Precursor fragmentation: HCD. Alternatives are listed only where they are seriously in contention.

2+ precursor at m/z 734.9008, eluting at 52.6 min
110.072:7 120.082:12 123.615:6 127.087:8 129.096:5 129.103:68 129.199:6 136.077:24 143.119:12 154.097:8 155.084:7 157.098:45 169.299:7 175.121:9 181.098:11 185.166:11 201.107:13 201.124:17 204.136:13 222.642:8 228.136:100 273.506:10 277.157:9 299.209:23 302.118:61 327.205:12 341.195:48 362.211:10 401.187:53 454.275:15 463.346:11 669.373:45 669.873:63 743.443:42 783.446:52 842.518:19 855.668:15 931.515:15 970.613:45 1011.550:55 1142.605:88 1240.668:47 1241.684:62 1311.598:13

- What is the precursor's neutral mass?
  With 1.00728 as the proton mass, (m/z − 1.00728) × 2 = 1467.787 Da.

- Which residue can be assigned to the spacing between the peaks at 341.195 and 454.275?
  Subtraction gives 113.080, which matches the residue mass of leucine or isoleucine (L/I) (113.084).

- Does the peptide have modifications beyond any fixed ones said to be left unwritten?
  No modifications to list.

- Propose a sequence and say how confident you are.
  1) GVAVMDITDIIHGK [0.99]

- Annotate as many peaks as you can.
  110.072 = immonium H, 129.103 = a2, 157.098 = b2, 204.136 = y2, 228.136 = b3, 299.209 = a4, 327.205 = b4, 341.195 = y3, 454.275 = y4, 783.446 = y7, 1011.550 = y9, 1142.605 = y10, 1241.684 = y11